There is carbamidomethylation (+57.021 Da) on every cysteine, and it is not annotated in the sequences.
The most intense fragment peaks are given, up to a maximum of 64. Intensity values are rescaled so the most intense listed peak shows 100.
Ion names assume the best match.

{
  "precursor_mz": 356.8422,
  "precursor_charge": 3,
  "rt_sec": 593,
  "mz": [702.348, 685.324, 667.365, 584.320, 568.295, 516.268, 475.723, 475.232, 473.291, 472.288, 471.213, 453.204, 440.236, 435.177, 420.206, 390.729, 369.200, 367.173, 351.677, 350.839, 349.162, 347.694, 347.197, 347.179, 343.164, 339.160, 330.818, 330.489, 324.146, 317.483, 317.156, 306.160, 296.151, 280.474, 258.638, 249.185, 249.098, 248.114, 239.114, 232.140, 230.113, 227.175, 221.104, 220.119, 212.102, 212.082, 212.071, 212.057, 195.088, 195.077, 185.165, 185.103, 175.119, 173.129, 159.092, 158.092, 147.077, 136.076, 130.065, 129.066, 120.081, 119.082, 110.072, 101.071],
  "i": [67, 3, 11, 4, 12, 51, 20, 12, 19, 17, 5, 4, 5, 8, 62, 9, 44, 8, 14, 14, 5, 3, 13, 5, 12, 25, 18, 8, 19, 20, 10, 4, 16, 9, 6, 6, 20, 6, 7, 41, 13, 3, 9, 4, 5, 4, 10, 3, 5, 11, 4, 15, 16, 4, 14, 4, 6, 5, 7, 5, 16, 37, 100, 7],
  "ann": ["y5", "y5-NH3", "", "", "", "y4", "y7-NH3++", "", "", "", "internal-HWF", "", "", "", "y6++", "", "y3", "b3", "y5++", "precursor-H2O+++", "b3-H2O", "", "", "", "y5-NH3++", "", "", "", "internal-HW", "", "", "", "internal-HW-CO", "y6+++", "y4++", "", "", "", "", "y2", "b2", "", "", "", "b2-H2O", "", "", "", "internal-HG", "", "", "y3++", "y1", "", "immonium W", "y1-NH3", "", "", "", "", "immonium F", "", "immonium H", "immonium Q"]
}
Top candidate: TQHWFHGR (prob. 0.99)
Chemical formula: C49H65N17O11; Protein: Growth factor receptor-bound protein 10 (GRB10, Q13322); Protein positions: 490-497; Order not shown by the fragments: T1-Q2

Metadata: In terms of species, the sample is from Homo sapiens. Experimental condition: strain: U2OS; material: cells; method: Q Exactive HF; fraction: F5. Cleaved with trypsin. The peptide ions were fragmented by HCD.